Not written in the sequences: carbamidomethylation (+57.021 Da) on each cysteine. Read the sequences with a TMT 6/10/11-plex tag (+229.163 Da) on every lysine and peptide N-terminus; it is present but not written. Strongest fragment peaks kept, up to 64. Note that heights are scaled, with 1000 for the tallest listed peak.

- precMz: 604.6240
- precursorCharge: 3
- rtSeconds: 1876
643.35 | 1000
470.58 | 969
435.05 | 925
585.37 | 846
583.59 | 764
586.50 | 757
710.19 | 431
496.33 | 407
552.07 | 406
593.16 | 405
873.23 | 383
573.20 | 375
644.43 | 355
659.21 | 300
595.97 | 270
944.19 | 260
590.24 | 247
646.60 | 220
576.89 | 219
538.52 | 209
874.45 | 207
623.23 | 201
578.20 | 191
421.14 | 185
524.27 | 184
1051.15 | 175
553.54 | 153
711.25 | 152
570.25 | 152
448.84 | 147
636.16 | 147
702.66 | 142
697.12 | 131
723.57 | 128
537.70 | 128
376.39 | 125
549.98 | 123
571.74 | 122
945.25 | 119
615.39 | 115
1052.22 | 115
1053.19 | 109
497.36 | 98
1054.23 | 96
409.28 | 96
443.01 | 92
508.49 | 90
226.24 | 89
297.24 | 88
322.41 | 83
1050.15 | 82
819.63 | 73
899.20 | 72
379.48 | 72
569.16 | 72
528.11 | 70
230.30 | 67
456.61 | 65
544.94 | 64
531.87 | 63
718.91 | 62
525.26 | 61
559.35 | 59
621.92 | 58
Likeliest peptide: EHFPQAYSVDM(ox)SR
Chance of being right: 99%
Formula: C76[13C]4H119N20[15N]O25S
Error: -0.5 ppm
Explained intensity: 52%
Backbone bonds with an ion: 9 of 12
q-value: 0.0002
Taxon: Homo sapiens
Order taken from the database: E1-H2, P4-Q5, M11-S12
Peak assignments: b3++ (322.41) | y3 (409.28) | b5++ (435.05) | b6++ (470.58) | b2 (496.33) | b2 iso1 (497.36) | y4 (524.27) | y4 iso1 (525.26) | b7++ (552.07) | y10++ (585.37) | a3 (615.39) | y5 (623.23) | b3 (643.35) | b3 iso1 (644.43) | y11++ (659.21) | b10++ (702.66) | y6 (710.19) | y6 iso1 (711.25) | b12++ (819.63) | y7 (873.23) | y8 (944.19) | y8 iso1 (945.25)

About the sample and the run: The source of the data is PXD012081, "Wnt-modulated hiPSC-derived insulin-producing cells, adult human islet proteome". The sample analysed here came from Homo sapiens. The study tests whether modulating Wnt signalling (WNT3A, WNT4, WNT5A, WNT5B, WNT5A plus WNT5B, or the tankyrase inhibitor G007-LK) helps hiPSC-derived stage 7 insulin-producing cells mature toward adult human islets. Cells from three hiPSC lines at stages S6, S7 day 7, S7 day 14 and Wnt-modulated S7 cells, together with pooled adult human islets, were compared by TMT 11-plex global proteomics. Each LC-MS run is one basic-pH fraction of a multiplexed pool, so each run holds all conditions. Recorded for this sample: run type: fraction series; material: hiPSC-derived pancreatic endocrine cells and adult pancreatic islets (mixed in TMT pool); extract: basic pH reversed-phase peptide fraction. The proteins were cleaved with trypsin. MS/MS on Orbitrap Fusion, fragmentation by CID. Low-resolution MS/MS; allow 0.5 m/z on fragment masses.